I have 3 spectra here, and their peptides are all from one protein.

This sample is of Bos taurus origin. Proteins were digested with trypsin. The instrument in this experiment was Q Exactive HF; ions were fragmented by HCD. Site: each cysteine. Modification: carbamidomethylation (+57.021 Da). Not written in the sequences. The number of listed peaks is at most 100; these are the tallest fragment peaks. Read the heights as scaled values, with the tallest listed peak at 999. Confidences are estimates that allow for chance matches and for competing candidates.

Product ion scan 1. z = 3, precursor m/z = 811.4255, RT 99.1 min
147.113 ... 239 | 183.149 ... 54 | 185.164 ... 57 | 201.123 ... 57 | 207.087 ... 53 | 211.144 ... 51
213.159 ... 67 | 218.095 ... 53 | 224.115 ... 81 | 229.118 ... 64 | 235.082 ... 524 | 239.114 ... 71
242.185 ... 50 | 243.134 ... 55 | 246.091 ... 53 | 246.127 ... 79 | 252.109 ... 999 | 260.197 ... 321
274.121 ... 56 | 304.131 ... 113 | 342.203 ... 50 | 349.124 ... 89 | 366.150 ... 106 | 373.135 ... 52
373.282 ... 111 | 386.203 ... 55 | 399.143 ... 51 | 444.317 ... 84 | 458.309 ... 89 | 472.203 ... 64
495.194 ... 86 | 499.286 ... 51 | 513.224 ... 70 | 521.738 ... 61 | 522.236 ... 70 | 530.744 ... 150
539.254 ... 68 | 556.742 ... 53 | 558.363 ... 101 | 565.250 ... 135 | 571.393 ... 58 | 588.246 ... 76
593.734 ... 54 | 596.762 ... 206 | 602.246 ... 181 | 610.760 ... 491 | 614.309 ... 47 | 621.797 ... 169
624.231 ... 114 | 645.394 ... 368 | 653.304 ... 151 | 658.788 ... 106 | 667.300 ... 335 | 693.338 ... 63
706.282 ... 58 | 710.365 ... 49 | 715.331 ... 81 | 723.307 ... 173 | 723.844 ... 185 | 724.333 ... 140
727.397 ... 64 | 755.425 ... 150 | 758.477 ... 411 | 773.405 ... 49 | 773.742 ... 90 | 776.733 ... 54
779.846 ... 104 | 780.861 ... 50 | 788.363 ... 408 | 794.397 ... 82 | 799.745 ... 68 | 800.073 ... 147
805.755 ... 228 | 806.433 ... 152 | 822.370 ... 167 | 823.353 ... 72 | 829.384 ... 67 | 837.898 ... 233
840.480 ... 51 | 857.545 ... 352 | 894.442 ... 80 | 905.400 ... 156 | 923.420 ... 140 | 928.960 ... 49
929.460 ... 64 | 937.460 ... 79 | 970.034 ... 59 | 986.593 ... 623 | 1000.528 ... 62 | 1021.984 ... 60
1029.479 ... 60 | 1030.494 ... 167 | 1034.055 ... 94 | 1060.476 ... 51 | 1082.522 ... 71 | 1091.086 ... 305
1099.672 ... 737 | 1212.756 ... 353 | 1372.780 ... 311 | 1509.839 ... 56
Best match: NHNEEVVTHCIIEVLSNALLK [0.99]
What each peak is: 147.113 y1; 260.197 y2; 373.282 y3; 444.317 y4; 558.363 y5; 645.394 y6; 758.477 y7; 857.545 y8; 986.593 y9; 1099.672 y10; 1212.756 y11; 1372.780 y12; 1509.839 y13; 755.425 y13²⁺; 1034.055 y18²⁺; 1091.086 y19²⁺; 773.405 y20³⁺; 252.109 b2; 366.150 b3; 495.194 b4; 624.231 b5; 723.307 b6; 822.370 b7; 923.420 b8; 1060.476 b9; 530.744 b9²⁺; 610.760 b10²⁺; 667.300 b11²⁺; 723.844 b12²⁺; 788.363 b13²⁺; 837.898 b14²⁺; 894.442 b15²⁺; 1030.494 b18²⁺; 242.185 y2-H2O; 235.082 b2-NH3; 349.124 b3-NH3; 706.282 b6-NH3; 905.400 b8-H2O; 521.738 b9-H2O²⁺; 522.236 b9-NH3²⁺; 602.246 b10-NH3²⁺; 658.788 b11-NH3²⁺; 715.331 b12-NH3²⁺; 779.846 b13-NH3²⁺; 829.384 b14-NH3²⁺; 928.960 b16-H2O²⁺; 1021.984 b18-NH3²⁺; 224.115 a2; 805.755 precursor-NH3³⁺; 185.164 VL-CO internal; 201.123 VT internal; 213.159 VL internal; 229.118 EV internal; 239.114 TH internal; 243.134 IE internal; 246.127 CI-CO internal; 274.121 CI internal; 342.203 IEV internal; 373.135 NEE internal; 386.203 LSNA internal; 399.143 THC internal; 472.203 NEEV internal; 773.742 y20³⁺ iso1; 929.460 b16-H2O²⁺ iso1

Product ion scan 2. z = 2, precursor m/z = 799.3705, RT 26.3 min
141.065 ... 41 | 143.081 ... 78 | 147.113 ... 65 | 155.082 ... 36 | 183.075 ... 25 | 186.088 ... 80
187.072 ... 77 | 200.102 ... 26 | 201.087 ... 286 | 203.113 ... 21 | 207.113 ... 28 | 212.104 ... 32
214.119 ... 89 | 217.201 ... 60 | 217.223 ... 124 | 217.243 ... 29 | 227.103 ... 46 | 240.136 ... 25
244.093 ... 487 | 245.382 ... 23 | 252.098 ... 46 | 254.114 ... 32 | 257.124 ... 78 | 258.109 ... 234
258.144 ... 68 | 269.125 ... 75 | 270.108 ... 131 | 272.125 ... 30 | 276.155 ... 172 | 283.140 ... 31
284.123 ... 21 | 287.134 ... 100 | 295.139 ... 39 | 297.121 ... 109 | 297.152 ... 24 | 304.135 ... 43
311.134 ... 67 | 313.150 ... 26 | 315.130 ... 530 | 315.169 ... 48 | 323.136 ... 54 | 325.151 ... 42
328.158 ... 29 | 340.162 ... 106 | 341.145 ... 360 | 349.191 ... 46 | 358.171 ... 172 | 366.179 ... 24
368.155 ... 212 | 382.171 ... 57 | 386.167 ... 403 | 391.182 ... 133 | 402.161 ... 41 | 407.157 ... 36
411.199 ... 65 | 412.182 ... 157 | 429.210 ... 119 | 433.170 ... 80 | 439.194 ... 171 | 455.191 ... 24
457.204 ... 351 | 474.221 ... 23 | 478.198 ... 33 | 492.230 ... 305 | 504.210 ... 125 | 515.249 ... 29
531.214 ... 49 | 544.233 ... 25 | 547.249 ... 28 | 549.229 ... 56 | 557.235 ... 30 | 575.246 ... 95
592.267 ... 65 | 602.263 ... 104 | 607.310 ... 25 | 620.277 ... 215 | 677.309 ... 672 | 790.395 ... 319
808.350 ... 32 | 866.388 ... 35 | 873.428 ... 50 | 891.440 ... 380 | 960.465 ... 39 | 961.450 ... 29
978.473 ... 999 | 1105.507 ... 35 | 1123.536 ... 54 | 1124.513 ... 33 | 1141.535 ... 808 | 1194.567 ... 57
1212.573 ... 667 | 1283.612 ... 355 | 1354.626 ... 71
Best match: GGEAAAYSTLGQTDEK [0.99]
What each peak is: 147.113 y1; 276.155 y2; 391.182 y3; 492.230 y4; 677.309 y6; 790.395 y7; 891.440 y8; 978.473 y9; 1141.535 y10; 1212.573 y11; 1283.612 y12; 244.093 b3; 315.130 b4; 386.167 b5; 457.204 b6; 808.350 b9; 258.144 y2-H2O; 474.221 y4-H2O; 873.428 y8-H2O; 960.465 y9-H2O; 961.450 y9-NH3; 1124.513 y10-NH3; 1194.567 y11-H2O; 297.121 b4-H2O; 368.155 b5-H2O; 439.194 b6-H2O; 287.134 a4; 358.171 a5; 429.210 a6; 143.081 AA internal; 183.075 EA-H2O internal; 186.088 GQ internal; 187.072 GE internal; 201.087 EA internal; 214.119 AAA internal; 254.114 EAA-H2O internal; 258.109 GEA internal; 272.125 EAA internal; 402.161 GQTD internal

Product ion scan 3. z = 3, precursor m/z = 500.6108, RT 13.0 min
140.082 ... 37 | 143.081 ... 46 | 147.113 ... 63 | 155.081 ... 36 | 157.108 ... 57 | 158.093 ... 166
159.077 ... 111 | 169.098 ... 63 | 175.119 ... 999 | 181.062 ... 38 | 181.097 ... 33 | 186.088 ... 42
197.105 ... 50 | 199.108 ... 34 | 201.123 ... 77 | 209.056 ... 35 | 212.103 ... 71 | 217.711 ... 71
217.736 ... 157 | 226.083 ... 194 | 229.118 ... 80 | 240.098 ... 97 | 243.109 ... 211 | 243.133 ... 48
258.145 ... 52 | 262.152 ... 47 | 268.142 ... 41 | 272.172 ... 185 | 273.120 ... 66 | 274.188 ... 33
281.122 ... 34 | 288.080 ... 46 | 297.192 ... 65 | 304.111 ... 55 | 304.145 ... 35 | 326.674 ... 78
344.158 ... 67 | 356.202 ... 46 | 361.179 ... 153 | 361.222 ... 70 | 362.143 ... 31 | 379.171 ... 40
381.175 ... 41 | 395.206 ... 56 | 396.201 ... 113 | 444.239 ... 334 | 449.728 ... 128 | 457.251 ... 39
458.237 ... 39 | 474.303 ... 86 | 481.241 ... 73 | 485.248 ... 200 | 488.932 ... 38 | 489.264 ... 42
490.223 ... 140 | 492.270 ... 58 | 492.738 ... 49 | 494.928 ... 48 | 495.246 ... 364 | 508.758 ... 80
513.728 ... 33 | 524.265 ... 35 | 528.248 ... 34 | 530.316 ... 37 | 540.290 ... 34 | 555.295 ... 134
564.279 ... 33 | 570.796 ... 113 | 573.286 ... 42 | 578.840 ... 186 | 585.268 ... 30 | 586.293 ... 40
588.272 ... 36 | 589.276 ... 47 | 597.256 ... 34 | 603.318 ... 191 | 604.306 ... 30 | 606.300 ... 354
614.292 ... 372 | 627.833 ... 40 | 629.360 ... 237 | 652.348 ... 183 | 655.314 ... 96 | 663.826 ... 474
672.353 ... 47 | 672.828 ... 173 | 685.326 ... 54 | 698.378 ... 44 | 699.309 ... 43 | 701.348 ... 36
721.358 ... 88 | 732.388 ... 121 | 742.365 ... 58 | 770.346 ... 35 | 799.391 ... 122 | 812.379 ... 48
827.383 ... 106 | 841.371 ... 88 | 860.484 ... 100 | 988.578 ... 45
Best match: NQTPAKKEELVSR [0.99]
What each peak is: 175.119 y1; 262.152 y2; 361.222 y3; 474.303 y4; 732.388 y6; 860.484 y7; 988.578 y8; 530.316 y9²⁺; 578.840 y10²⁺; 629.360 y11²⁺; 243.109 b2; 344.158 b3; 157.108 y1-H2O; 158.093 y1-NH3; 226.083 b2-NH3; 494.928 precursor-NH3³⁺; 297.192 PAK internal

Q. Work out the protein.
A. Secretogranin-1 (CHGB, P23389).

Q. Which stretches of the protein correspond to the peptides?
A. NHNEEVVTHCIIEVLSNALLK (27-47), NQTPAKKEELVSR (188-200), GGEAAAYSTLGQTDEK (394-409).

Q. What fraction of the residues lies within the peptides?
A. Coverage: 50 of 646 residues, 8%.